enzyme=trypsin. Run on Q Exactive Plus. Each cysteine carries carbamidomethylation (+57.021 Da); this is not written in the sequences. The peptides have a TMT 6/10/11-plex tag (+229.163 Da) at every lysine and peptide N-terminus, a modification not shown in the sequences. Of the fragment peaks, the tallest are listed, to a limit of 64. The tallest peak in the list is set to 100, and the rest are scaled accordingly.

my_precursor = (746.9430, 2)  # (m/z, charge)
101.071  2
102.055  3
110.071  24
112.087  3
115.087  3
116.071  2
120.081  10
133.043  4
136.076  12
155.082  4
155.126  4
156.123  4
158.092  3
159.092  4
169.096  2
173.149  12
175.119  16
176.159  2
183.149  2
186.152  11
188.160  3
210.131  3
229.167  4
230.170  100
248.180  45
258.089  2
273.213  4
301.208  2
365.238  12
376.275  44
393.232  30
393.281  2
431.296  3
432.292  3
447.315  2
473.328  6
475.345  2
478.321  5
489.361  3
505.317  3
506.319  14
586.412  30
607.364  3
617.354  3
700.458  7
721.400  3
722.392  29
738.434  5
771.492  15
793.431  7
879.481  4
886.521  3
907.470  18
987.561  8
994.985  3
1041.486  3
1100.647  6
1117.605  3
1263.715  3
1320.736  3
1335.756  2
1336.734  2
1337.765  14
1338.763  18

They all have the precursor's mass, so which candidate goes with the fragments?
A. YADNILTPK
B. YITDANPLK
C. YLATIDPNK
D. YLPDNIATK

Option B: YITDANPLK. A count of matched b and y ions gives 5 for A, 15 for B, 6 for C and 6 for D.

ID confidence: very high
Ions assigned: 136.076 = imm(Y); 230.170 = tag ion; 365.238 = a1; 376.275 = y1; 393.232 = b1; 478.321 = a2; 489.361 = y2; 506.319 = b2; 586.412 = y3; 607.364 = b3; 700.458 = y4; 722.392 = b4; 738.434 = p-NH3++; 771.492 = y5; 793.431 = b5; 879.481 = a6; 886.521 = y6; 907.470 = b6; 987.561 = y7; 1100.647 = y8; 1117.605 = b8